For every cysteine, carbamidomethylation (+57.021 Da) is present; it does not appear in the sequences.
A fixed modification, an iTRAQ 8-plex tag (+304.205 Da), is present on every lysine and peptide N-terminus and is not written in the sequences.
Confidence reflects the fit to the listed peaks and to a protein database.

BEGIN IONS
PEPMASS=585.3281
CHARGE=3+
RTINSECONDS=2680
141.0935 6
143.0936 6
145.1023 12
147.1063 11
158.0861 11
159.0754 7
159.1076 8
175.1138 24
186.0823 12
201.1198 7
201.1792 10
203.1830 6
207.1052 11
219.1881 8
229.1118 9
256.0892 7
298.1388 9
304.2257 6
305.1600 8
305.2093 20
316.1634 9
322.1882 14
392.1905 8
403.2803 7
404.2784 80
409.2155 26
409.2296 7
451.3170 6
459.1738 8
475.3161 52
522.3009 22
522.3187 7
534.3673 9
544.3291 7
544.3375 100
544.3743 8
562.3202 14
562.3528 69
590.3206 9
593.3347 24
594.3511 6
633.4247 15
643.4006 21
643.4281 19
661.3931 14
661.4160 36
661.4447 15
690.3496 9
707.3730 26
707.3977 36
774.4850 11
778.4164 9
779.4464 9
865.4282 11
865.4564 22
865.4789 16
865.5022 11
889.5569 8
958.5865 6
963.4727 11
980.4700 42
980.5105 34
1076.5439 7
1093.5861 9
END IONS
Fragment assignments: int(AS) = 159.0754 | y2-17 = 305.1600 | whole tag = 305.2093 | y2 = 322.1882 | y3-17 = 392.1905 | b1 = 404.2784 | y3 = 409.2155 | b2 = 475.3161 | y4 = 522.3009 | b3-18 = 544.3375 | b3 = 562.3528 | y5 = 593.3347 | a4 = 633.4247 | b4-18 = 643.4006 | b4 = 661.4160 | y6-17 = 690.3496 | y6 = 707.3730 | b5 = 774.4850 | y7 = 778.4164 | y8 = 865.4564 | y9 = 980.4700 | y10-17 = 1076.5439
Putative peptide: VASVIDSANALSFR, probability 99%
Molecular formula: C70[13C]7H128N21[15N]O24
Error: -3.0 ppm
Intensity explained: 58%
Residues the ladder does not order: F13-R14

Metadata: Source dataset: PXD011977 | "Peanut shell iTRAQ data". Sample from Arachis hypogaea. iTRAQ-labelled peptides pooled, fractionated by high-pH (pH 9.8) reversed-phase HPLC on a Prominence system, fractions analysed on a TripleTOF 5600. Enzymatic digestion was performed using trypsin. The data come from TripleTOF 5600.